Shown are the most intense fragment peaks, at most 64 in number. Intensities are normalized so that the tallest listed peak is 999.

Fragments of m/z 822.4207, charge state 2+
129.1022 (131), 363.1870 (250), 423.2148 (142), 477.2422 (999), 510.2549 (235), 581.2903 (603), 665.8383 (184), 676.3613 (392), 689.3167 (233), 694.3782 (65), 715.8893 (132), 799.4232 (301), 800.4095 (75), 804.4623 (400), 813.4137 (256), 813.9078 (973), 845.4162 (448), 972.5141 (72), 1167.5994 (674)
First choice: LAEKIEDRPDNSTR
How sure: toss-up
Alternatives: IAEKIEDRPDNSTR, toss-up
The sequence fits with Ile and with Leu.
Measured neutral mass: 1642.827 Da
Annotated peaks for the first candidate: 477.2422 [y4], 813.9078 [precursor-17^2+], 1167.5994 [b10], 845.4162 [y7], 799.4232 [b7], 813.4137 [precursor-18^2+], 689.3167 [y6], 665.8383 [y11^2+], 423.2148 [y7^2+]

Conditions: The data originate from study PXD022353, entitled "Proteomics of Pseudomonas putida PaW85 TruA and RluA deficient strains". Sample: Pseudomonas putida KT2440. The sample: strain: PaW85 (KT2440 isogenic); material: whole cells; genotype: wild type; medium: M9 glucose + casamino acids; time: mid-log phase. Cleaved with trypsin. The spectra were recorded on LTQ Orbitrap XL.